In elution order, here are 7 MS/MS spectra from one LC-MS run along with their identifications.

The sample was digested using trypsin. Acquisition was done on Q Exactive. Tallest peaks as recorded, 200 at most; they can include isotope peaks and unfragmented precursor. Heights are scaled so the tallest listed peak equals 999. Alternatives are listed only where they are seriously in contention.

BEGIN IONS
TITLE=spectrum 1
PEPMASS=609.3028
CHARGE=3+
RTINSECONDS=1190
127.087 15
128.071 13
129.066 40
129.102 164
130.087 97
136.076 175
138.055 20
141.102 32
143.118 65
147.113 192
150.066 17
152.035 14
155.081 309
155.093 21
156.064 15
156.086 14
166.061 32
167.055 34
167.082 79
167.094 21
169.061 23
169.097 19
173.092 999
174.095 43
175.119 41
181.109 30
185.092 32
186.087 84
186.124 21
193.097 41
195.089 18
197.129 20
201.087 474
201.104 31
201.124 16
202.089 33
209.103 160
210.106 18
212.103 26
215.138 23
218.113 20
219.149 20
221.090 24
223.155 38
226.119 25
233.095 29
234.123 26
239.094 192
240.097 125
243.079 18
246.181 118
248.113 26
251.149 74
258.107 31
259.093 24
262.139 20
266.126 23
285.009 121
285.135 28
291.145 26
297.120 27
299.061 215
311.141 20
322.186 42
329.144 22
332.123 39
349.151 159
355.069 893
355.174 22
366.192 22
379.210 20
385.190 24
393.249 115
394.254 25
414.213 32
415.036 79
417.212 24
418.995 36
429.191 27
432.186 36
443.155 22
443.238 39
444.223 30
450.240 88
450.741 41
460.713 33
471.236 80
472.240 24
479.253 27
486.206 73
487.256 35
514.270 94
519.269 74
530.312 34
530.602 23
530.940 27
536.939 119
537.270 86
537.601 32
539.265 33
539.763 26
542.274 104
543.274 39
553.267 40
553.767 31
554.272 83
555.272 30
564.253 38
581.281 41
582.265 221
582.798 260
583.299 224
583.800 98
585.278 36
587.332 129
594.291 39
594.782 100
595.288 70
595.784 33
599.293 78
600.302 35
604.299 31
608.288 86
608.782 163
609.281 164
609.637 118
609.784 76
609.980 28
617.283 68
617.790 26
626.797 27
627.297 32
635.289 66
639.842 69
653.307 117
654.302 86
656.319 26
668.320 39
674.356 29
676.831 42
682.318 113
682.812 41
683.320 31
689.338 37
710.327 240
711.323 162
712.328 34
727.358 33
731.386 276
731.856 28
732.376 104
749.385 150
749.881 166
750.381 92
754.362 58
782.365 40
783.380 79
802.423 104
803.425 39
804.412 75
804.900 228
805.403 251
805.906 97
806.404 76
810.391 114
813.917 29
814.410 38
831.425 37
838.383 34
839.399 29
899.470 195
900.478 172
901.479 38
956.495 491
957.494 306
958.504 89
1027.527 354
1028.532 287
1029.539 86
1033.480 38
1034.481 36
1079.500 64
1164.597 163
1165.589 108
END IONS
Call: AEQGYIHAGPAGSGHFVK
Reliability: 99%
Monoisotopic mass: 1824.8907 Da
Precursor error: -2.3 ppm
Cleavages seen: 14 of 17
Peaks accounted for: 127.087 int(GP-CO), 129.066 int(AG), 129.102 y_1-H2O+, 130.087 y_1-NH3+, 136.076 imm. Y, 141.102 int(PA-CO), 147.113 y_1+, 155.081 int(GP), 156.086 int(GP) isotope, 167.094 int(GH-CO), 169.097 int(PA), 173.092 a_2+, 174.095 a_2+ isotope, 181.109 int(HA-CO), 186.087 int(QG), 193.097 int(GY-CO), 195.089 int(GH), 197.129 y_3++, 201.087 b_2+, 202.089 b_2+ isotope, 209.103 int(HA), 210.106 int(HA) isotope, 221.090 int(GY), 223.155 int(IH-CO), 226.119 int(AGP), 240.097 int(EQ-H2O), 246.181 y_2+, 251.149 int(IH), 258.107 int(EQ), 266.126 int(HAG), 285.135 int(HF), 322.186 int(IHA), 329.144 b_3+, 349.151 int(QGY), 366.192 y_7++, 379.210 int(IHAG), 393.249 y_3+, 394.254 y_3+ isotope, 414.213 int(YIH), 429.191 int(SGHF), 450.240 y_9++, 450.741 y_9++ isotope, 471.236 int(GYIH), 472.240 int(GYIH) isotope, 514.270 y_11++, 530.312 y_4+, 539.265 b_11-H2O++, 539.763 b_11-H2O++ isotope, 582.798 y_12++, 583.299 y_12++ isotope, 583.800 y_12++ 2nd isotope, 587.332 y_5+, 674.356 y_6+, 731.386 y_7+, 749.385 y_15++, 749.881 y_15++ isotope, 750.381 y_15++ 2nd isotope, 782.365 b_16-NH3++, 802.423 y_8+, 803.425 y_8+ isotope, 804.412 y_16-H2O++, 804.900 y_16-NH3++, 805.403 y_16-NH3++ isotope, 805.906 y_16-NH3++ 2nd isotope, 806.404 y_16-NH3++ 3rd isotope, 899.470 y_9+, 900.478 y_9+ isotope, 901.479 y_9+ 2nd isotope, 956.495 y_10+, 957.494 y_10+ isotope, 958.504 y_10+ 2nd isotope, 1027.527 y_11+, 1028.532 y_11+ isotope, 1029.539 y_11+ 2nd isotope, 1164.597 y_12+

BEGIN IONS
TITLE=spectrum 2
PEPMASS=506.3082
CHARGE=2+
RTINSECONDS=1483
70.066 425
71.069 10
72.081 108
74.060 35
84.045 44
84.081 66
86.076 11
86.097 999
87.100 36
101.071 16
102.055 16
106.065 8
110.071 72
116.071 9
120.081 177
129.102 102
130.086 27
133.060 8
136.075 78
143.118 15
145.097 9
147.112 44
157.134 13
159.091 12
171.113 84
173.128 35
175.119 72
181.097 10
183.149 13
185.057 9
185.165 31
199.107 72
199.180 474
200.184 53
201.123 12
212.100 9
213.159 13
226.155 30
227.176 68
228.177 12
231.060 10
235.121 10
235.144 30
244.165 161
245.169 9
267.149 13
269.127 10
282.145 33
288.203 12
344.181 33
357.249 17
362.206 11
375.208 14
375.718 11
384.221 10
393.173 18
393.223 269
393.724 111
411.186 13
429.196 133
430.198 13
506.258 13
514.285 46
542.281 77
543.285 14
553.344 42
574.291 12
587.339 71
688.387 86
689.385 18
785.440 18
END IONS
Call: IIPTTELPK
Reliability: 99%
Monoisotopic mass: 1010.6012 Da
Precursor error: +0.6 ppm
Cleavages seen: 6 of 8
Peaks accounted for: 70.066 imm. P, 71.069 imm. P isotope, 74.060 imm. T, 84.045 imm. E-H2O, 84.081 imm. K-NH3, 86.097 imm. L/I, 87.100 imm. L/I isotope, 102.055 imm. E, 129.102 y_1-H2O+, 130.086 y_1-NH3+, 147.112 y_1+, 171.113 int(PT-CO), 181.097 int(PT-H2O), 199.107 int(PT), 199.180 a_2+, 200.184 a_2+ isotope, 226.155 y_2-H2O+, 227.176 b_2+, 228.177 b_2+ isotope, 244.165 y_2+, 245.169 y_2+ isotope, 344.181 int(TEL), 357.249 y_3+, 384.221 y_7-H2O++, 393.223 y_7++, 393.724 y_7++ isotope, 429.196 int(PTTE), 430.198 int(PTTE) isotope, 542.281 int(PTTEL), 543.285 int(PTTEL) isotope, 587.339 y_5+, 688.387 y_6+, 689.385 y_6+ isotope, 785.440 y_7+

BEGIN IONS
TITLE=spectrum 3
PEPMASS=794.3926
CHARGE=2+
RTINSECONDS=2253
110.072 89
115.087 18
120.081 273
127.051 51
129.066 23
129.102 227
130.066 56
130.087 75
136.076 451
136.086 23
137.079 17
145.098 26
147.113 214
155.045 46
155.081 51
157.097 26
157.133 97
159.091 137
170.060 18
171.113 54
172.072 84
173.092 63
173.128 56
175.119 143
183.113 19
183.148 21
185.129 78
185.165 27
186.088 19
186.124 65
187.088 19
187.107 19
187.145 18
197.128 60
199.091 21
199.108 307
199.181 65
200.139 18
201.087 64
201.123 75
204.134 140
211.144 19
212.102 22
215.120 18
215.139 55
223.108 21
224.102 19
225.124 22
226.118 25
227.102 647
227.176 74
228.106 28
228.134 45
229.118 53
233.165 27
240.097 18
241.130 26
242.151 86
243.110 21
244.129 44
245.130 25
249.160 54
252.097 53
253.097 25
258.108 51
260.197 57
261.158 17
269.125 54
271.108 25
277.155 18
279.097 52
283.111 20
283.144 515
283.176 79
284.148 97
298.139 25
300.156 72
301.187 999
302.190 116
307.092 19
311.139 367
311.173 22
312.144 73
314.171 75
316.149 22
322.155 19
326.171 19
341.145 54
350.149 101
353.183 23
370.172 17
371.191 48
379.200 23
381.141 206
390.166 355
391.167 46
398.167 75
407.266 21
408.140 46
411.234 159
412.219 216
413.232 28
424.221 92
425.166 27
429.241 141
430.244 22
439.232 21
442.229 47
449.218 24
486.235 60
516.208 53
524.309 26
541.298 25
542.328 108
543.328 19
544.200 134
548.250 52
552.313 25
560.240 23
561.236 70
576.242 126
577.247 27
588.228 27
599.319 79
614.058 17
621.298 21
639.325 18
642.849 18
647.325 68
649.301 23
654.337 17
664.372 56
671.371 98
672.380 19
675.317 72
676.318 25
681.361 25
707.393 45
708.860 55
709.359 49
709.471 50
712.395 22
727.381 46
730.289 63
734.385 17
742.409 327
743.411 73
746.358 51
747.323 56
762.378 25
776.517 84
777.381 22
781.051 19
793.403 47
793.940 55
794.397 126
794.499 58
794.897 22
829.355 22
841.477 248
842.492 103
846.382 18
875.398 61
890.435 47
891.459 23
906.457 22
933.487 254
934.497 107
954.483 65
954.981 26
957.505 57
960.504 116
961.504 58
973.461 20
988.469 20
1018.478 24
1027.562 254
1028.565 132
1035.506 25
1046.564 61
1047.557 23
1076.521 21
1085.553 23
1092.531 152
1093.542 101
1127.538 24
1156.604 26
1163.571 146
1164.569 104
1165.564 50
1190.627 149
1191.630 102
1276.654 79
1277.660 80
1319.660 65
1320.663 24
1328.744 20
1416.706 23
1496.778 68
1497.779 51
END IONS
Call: GNPEYWVAEIQPGK
Reliability: 99%
Monoisotopic mass: 1586.7729 Da
Precursor error: -1.4 ppm
Cleavages seen: 12 of 13
Peaks accounted for: 129.102 y_1-H2O+, 130.087 y_1-NH3+, 136.076 imm. Y, 137.079 imm. Y isotope, 147.113 y_1+, 155.045 b_2-NH3+, 159.091 imm. W, 172.072 b_2+, 186.124 y_2-H2O+, 187.107 y_2-NH3+, 204.134 y_2+, 241.130 a_3+, 252.097 b_3-NH3+, 269.125 b_3+, 283.176 y_3-H2O+, 300.156 int(VAE), 301.187 y_3+, 302.190 y_3+ isotope, 314.171 int(AEI), 341.145 int(NPE), 353.183 int(EIQ-H2O), 370.172 a_4+, 371.191 int(EIQ), 381.141 b_4-NH3+, 390.166 int(PEY), 391.167 int(PEY) isotope, 398.167 b_4+, 411.234 y_4-H2O+, 412.219 y_4-NH3+, 429.241 y_4+, 430.244 y_4+ isotope, 442.229 int(AEIQ), 449.218 int(YWV), 486.235 int(WVAE), 542.328 y_5+, 543.328 y_5+ isotope, 544.200 b_5-NH3+, 561.236 b_5+, 576.242 int(PEYW), 577.247 int(PEYW) isotope, 671.371 y_6+, 672.380 y_6+ isotope, 675.317 int(PEYWV), 676.318 int(PEYWV) isotope, 708.860 y_12++, 709.359 y_12++ isotope, 730.289 b_6-NH3+, 742.409 y_7+, 743.411 y_7+ isotope, 794.397 parent++, 794.897 parent++ isotope, 829.355 b_7-NH3+, 841.477 y_8+, 846.382 b_7+, 1027.562 y_9+, 1028.565 y_9+ isotope, 1190.627 y_10+, 1191.630 y_10+ isotope, 1319.660 y_11+, 1320.663 y_11+ isotope, 1416.706 y_12+

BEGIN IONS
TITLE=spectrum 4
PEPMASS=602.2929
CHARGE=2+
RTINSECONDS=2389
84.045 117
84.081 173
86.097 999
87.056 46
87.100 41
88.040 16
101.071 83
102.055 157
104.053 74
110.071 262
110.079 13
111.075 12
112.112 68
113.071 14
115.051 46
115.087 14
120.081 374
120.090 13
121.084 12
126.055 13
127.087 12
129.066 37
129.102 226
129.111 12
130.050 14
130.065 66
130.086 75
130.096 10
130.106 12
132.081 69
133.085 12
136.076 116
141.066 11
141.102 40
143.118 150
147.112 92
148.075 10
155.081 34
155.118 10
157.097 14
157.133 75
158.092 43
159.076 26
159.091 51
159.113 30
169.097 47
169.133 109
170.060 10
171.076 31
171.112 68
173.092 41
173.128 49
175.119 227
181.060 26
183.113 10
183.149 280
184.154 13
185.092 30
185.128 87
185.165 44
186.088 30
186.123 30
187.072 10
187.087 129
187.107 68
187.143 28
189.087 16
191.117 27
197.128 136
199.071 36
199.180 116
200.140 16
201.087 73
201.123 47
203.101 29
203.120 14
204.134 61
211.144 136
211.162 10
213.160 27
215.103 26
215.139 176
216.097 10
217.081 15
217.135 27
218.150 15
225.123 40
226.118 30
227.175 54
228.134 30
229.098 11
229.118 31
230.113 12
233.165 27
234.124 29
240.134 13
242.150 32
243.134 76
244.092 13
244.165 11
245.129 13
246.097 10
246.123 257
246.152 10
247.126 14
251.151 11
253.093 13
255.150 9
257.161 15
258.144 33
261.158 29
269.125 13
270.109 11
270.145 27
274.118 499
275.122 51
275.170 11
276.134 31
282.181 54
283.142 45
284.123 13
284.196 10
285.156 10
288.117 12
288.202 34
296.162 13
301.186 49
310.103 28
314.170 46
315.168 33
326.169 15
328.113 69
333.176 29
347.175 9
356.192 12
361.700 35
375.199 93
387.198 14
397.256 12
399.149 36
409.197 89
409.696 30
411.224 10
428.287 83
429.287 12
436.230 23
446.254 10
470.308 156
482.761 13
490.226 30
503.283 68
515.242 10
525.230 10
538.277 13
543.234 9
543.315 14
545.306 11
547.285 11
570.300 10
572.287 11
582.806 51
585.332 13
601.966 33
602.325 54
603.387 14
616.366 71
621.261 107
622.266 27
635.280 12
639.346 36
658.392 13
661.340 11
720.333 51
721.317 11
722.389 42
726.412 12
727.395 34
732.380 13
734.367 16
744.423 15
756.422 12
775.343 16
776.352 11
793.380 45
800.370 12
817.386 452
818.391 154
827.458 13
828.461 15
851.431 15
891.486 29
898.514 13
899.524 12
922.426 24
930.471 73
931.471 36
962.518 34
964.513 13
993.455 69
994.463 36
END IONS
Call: SWLPVMDAER
Reliability: 99%
Monoisotopic mass: 1202.5754 Da
Precursor error: -3.4 ppm
Cleavages seen: 7 of 9
Peaks accounted for: 84.045 imm. E-H2O, 86.097 imm. L/I, 87.100 imm. L/I isotope, 88.040 imm. D, 102.055 imm. E, 104.053 imm. M, 158.092 y_1-NH3+, 159.091 imm. W, 175.119 y_1+, 246.123 a_2+, 247.126 a_2+ isotope, 274.118 b_2+, 275.122 b_2+ isotope, 375.199 y_3+, 387.198 b_3+, 409.197 y_7++, 409.696 y_7++ isotope, 490.226 y_4+, 621.261 y_5+, 622.266 y_5+ isotope, 720.333 y_6+, 817.386 y_7+, 818.391 y_7+ isotope, 930.471 y_8+, 931.471 y_8+ isotope
Looks chimeric with: ELAFQLGLEGK/2 at m/z 602.83, with 147.112 y_1+, 204.134 y_2+, 243.134 b_2+, 314.170 b_3+, 333.176 y_3+, 503.283 y_5+, 616.366 y_6+, 744.423 y_7+

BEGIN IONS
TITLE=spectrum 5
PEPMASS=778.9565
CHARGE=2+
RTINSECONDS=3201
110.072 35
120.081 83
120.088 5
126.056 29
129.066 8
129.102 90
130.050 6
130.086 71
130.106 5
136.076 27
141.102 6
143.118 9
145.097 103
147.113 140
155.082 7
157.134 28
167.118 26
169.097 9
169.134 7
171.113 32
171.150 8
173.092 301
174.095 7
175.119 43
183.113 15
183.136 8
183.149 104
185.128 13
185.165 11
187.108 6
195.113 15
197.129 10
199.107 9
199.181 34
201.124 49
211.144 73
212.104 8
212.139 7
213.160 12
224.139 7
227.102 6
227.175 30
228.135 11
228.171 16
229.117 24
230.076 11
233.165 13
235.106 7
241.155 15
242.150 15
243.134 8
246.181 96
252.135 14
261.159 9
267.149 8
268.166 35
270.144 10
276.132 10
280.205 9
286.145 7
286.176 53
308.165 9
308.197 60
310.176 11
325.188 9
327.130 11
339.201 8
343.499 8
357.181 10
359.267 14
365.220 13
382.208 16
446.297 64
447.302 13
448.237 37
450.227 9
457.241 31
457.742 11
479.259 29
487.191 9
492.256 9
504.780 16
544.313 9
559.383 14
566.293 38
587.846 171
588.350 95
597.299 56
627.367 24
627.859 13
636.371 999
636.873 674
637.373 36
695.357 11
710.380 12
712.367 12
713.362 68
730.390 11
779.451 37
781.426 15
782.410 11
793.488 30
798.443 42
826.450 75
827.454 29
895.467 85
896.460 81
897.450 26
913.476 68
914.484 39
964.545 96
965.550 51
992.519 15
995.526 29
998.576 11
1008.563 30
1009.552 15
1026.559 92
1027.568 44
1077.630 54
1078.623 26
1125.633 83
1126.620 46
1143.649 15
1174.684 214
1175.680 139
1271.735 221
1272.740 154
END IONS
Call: TALPPLGNSFISLVK
Reliability: 99%
Monoisotopic mass: 1555.8974 Da
Precursor error: +0.7 ppm
Cleavages seen: 11 of 14
Peaks accounted for: 120.081 imm. F, 129.102 y_1-H2O+, 130.086 y_1-NH3+, 130.106 y_1-H2O+ isotope, 143.118 int(LG-CO), 145.097 a_2+, 147.113 y_1+, 155.082 b_2-H2O+, 157.134 int(AL-CO), 167.118 int(PP-CO), 171.113 int(LG), 173.092 b_2+, 174.095 b_2+ isotope, 183.113 int(IS-H2O), 183.149 int(LP-CO), 185.128 int(AL), 185.165 int(LV-CO), 195.113 int(PP), 201.124 int(IS), 211.144 int(LP), 213.160 int(LV), 228.171 y_2-H2O+, 233.165 int(FI-CO), 235.106 int(SF), 246.181 y_2+, 261.159 int(FI), 268.166 b_3-H2O+, 286.176 b_3+, 308.197 int(LPP), 359.267 y_3+, 365.220 b_4-H2O+, 382.208 int(PLGN), 446.297 y_4+, 447.302 y_4+ isotope, 479.259 int(PPLGN), 559.383 y_5+, 566.293 int(PPLGNS), 587.846 y_11++, 588.350 y_11++ isotope, 627.367 y_12-H2O++, 627.859 y_12-NH3++, 636.371 y_12++, 636.873 y_12++ isotope, 637.373 y_12++ 2nd isotope, 793.488 y_7+, 964.545 y_9+, 965.550 y_9+ isotope, 1077.630 y_10+, 1174.684 y_11+, 1175.680 y_11+ isotope, 1271.735 y_12+, 1272.740 y_12+ isotope

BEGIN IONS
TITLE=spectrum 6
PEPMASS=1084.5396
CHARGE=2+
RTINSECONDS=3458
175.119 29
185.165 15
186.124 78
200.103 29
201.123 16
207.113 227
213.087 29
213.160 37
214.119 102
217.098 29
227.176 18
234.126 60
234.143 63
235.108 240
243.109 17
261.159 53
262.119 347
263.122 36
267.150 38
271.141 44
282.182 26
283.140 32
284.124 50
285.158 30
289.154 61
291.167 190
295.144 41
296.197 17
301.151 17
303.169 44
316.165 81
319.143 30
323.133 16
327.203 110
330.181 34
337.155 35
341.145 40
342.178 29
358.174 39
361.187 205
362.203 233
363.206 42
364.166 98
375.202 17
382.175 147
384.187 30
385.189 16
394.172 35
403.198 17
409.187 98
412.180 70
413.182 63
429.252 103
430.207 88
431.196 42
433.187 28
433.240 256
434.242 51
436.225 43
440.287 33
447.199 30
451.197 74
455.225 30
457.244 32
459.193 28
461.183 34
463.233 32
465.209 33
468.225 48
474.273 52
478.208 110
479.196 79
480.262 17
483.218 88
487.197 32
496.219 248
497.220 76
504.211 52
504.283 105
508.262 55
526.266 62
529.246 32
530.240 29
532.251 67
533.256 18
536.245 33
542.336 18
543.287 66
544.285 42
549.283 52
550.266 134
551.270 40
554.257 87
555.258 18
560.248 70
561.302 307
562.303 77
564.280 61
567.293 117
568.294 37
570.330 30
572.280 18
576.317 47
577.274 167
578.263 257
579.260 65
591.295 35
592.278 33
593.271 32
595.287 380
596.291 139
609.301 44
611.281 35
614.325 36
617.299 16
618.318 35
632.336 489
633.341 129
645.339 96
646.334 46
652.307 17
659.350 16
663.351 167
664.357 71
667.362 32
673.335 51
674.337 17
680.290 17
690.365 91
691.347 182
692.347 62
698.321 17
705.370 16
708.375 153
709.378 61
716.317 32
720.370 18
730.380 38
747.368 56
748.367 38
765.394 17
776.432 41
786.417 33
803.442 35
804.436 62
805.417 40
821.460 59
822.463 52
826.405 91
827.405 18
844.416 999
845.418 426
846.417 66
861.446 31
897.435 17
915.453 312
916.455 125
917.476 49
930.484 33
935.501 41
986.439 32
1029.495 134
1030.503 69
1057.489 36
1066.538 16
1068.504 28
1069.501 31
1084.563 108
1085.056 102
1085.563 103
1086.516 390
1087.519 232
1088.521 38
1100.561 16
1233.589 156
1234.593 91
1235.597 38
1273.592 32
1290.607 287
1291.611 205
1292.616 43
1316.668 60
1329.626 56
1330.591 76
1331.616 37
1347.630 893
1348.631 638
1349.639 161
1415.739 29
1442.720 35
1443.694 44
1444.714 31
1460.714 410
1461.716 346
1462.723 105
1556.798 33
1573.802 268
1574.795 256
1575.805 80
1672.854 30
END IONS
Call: SFFNVLLGGFGNAPDAGAAAGSK
Reliability: 99%
Monoisotopic mass: 2167.0698 Da
Precursor error: -2.4 ppm
Cleavages seen: 20 of 22
Peaks accounted for: 185.165 int(VL-CO), 186.124 int(NV-CO), 200.103 int(AGA), 207.113 a_2+, 213.087 int(PD), 213.160 int(VL), 214.119 int(NV), 217.098 b_2-H2O+, 227.176 int(LL), 234.126 int(FN-CO), 234.143 y_2+, 235.108 b_2+, 243.109 int(GNA), 262.119 int(FN), 263.122 int(FN) isotope, 267.150 int(FF-CO), 271.141 int(AGAA), 283.140 int(NAP), 284.124 int(APD), 291.167 y_3+, 295.144 int(FF), 319.143 int(FGN), 327.203 int(NVL), 341.145 int(PDAG), 361.187 int(FNV), 362.203 y_4+, 363.206 y_4+ isotope, 364.166 b_3-H2O+, 375.202 int(LGGF), 382.175 b_3+, 409.187 int(FFN), 412.180 int(PDAGA), 433.240 y_5+, 434.242 y_5+ isotope, 440.287 int(NVLL), 468.225 a_4+, 474.273 int(FNVL), 478.208 b_4-H2O+, 479.196 b_4-NH3+, 483.218 int(PDAGAA), 496.219 b_4+, 497.220 b_4+ isotope, 504.283 y_6+, 543.287 y_7-H2O+, 561.302 y_7+, 562.303 y_7+ isotope, 567.293 a_5+, 568.294 a_5+ isotope, 577.274 b_5-H2O+, 578.263 b_5-NH3+, 595.287 b_5+, 596.291 b_5+ isotope, 614.325 y_8-H2O+, 617.299 y_14++, 632.336 y_8+, 633.341 y_8+ isotope, 690.365 b_6-H2O+, 691.347 b_6-NH3+, 692.347 b_6-NH3+ isotope, 708.375 b_6+, 709.378 b_6+ isotope, 747.368 y_9+, 748.367 y_9+ isotope, 803.442 b_7-H2O+, 804.436 b_7-NH3+, 821.460 b_7+, 822.463 b_7+ isotope, 826.405 y_10-H2O+, 827.405 y_10-H2O+ isotope, 844.416 y_10+, 845.418 y_10+ isotope, 846.417 y_10+ 2nd isotope, 861.446 b_8-NH3+, 897.435 y_11-H2O+, 915.453 y_11+, 916.455 y_11+ isotope, 935.501 b_9+, 1029.495 y_12+, 1030.503 y_12+ isotope, 1068.504 y_13-H2O+, 1069.501 y_13-NH3+, 1086.516 y_13+, 1087.519 y_13+ isotope, 1088.521 y_13+ 2nd isotope, 1233.589 y_14+, 1234.593 y_14+ isotope, 1235.597 y_14+ 2nd isotope, 1273.592 y_15-NH3+, 1290.607 y_15+, 1291.611 y_15+ isotope, 1292.616 y_15+ 2nd isotope, 1329.626 y_16-H2O+, 1330.591 y_16-NH3+, 1347.630 y_16+, 1348.631 y_16+ isotope, 1349.639 y_16+ 2nd isotope, 1443.694 y_17-NH3+, 1460.714 y_17+, 1461.716 y_17+ isotope, 1462.723 y_17+ 2nd isotope, 1573.802 y_18+, 1574.795 y_18+ isotope, 1575.805 y_18+ 2nd isotope, 1672.854 y_19+

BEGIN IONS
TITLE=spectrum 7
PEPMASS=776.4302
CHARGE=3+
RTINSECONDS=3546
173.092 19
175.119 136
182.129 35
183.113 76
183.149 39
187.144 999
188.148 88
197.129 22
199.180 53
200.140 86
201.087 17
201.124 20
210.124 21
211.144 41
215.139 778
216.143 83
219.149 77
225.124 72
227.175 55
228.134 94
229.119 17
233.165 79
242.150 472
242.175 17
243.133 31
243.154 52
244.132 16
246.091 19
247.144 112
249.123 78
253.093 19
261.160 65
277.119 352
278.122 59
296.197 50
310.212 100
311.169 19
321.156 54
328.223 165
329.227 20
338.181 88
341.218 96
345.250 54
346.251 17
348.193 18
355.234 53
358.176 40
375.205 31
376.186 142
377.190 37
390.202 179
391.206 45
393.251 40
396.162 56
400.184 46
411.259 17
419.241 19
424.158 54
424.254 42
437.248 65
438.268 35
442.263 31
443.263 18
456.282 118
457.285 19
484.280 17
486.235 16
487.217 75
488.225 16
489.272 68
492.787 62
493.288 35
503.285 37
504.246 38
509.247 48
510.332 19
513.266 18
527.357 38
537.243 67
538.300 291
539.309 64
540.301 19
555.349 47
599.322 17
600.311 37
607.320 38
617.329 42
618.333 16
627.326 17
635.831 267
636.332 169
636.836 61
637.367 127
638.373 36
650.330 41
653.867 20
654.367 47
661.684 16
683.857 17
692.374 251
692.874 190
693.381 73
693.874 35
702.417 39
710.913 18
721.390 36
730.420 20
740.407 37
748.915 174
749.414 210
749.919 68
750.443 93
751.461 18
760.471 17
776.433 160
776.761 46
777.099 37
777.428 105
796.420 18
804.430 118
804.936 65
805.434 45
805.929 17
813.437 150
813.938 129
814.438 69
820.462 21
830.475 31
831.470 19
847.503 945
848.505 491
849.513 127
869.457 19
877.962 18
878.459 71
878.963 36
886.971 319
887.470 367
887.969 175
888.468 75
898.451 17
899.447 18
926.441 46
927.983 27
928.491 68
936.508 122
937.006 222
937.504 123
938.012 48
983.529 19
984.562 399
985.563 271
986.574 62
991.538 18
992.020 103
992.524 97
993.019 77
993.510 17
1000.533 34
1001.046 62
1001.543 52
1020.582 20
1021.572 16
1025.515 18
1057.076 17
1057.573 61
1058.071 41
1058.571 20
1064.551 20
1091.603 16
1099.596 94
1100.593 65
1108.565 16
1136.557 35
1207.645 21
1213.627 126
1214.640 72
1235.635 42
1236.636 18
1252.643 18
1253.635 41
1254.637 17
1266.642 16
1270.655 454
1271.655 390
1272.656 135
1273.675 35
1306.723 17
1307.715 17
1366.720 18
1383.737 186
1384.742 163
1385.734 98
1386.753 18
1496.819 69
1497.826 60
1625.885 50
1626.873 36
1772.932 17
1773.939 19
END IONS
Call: TLLQVFELLGNDHPLVTVYR
Reliability: 99%
Monoisotopic mass: 2326.2685 Da
Precursor error: +0.1 ppm
Cleavages seen: 18 of 19
Peaks accounted for: 175.119 y_1+, 183.113 int(VT-H2O), 183.149 int(PL-CO), 187.144 a_2+, 188.148 a_2+ isotope, 197.129 b_2-H2O+, 199.180 int(LL-CO), 200.140 int(QV-CO), 201.124 int(VT), 211.144 int(PL), 215.139 b_2+, 216.143 b_2+ isotope, 219.149 int(VF-CO), 225.124 int(EL-H2O), 227.175 int(LL), 228.134 int(QV), 242.150 int(LQ), 243.133 int(EL), 243.154 int(LQ) isotope, 247.144 int(VF), 249.123 int(FE-CO), 253.093 int(DH), 277.119 int(FE), 278.122 int(FE) isotope, 310.212 b_3-H2O+, 321.156 y_2-NH3+, 328.223 b_3+, 329.227 b_3+ isotope, 338.181 y_2+, 341.218 int(LQV), 355.234 int(LLQ), 358.176 int(VFE-H2O), 375.205 int(QVF), 376.186 int(VFE), 377.190 int(VFE) isotope, 390.202 int(FEL), 391.206 int(FEL) isotope, 400.184 int(LGND), 411.259 int(PLVT), 419.241 y_3-H2O+, 424.158 int(GNDH), 424.254 y_7++, 437.248 y_3+, 438.268 b_4-H2O+, 456.282 b_4+, 457.285 b_4+ isotope, 489.272 int(VFEL), 492.787 y_8++, 493.288 y_8++ isotope, 503.285 int(FELL), 504.246 int(QVFE), 510.332 int(PLVTV), 527.357 a_5+, 538.300 y_4+, 555.349 b_5+, 607.320 y_10++, 635.831 y_11++, 636.332 y_11++ isotope, 636.836 y_11++ 2nd isotope, 637.367 y_5+, 638.373 y_5+ isotope, 683.857 y_12-NH3++, 692.374 y_12++, 692.874 y_12++ isotope, 693.381 y_12++ 2nd isotope, 702.417 b_6+, 740.407 y_13-NH3++, 748.915 y_13++, 749.414 y_13++ isotope, 749.919 y_13++ 2nd isotope, 750.443 y_6+, 776.433 parent+++, 776.761 parent+++ isotope, 777.099 parent+++ 2nd isotope, 804.430 y_14-H2O++, 804.936 y_14-H2O++ isotope, 805.434 y_14-H2O++ 2nd isotope, 805.929 y_14-H2O++ 3rd isotope, 813.437 y_14++, 813.938 y_14++ isotope, 814.438 y_14++ 2nd isotope, 830.475 y_7-NH3+, 847.503 y_7+, 848.505 y_7+ isotope, 849.513 y_7+ 2nd isotope, 877.962 y_15-H2O++, 878.459 y_15-NH3++, 878.963 y_15-NH3++ isotope, 886.971 y_15++, 887.470 y_15++ isotope, 887.969 y_15++ 2nd isotope, 888.468 y_15++ 3rd isotope, 927.983 y_16-NH3++, 936.508 y_16++, 937.006 b_17-H2O++, 937.504 b_17-H2O++ isotope, 938.012 b_17-H2O++ 2nd isotope, 984.562 y_8+, 985.563 y_8+ isotope, 986.574 y_8+ 2nd isotope, 991.538 y_17-H2O++, 992.020 y_17-NH3++, 992.524 y_17-NH3++ isotope, 993.019 y_17-NH3++ 2nd isotope, 1000.533 y_17++, 1057.076 y_18++, 1099.596 y_9+, 1100.593 y_9+ isotope, 1213.627 y_10+, 1214.640 y_10+ isotope, 1252.643 y_11-H2O+, 1253.635 y_11-NH3+, 1254.637 y_11-NH3+ isotope, 1270.655 y_11+, 1271.655 y_11+ isotope, 1272.656 y_11+ 2nd isotope, 1366.720 y_12-NH3+, 1383.737 y_12+, 1384.742 y_12+ isotope, 1385.734 y_12+ 2nd isotope, 1496.819 y_13+, 1497.826 y_13+ isotope, 1772.932 y_15+, 1773.939 y_15+ isotope